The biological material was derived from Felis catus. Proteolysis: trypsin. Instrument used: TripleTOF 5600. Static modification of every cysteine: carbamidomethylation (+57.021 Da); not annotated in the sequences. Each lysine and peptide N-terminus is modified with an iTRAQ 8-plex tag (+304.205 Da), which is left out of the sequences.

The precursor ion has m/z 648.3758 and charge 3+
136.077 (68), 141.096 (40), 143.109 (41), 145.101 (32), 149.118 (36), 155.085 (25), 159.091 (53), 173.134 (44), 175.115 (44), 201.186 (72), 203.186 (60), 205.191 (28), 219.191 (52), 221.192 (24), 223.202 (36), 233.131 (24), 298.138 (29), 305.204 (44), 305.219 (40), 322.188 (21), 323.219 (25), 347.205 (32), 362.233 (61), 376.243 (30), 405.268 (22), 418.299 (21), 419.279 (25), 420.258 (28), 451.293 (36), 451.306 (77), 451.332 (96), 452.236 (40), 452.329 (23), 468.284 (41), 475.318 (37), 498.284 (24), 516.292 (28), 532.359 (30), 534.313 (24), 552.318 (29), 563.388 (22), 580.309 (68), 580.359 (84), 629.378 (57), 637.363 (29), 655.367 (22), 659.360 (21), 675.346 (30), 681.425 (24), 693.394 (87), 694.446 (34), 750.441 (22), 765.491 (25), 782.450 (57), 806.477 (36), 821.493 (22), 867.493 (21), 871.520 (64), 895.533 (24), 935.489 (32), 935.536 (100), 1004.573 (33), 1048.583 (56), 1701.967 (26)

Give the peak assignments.
ion	m/z
y2	580.359
y4	782.450
y5	895.533
b2	580.309
b3	693.394
b4	806.477
b5	935.536
b6	1048.583
b5-CH4SO	871.520
a2	552.318

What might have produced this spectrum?
M[Oxidation]QLLEIITTEK
ID confidence: 0.99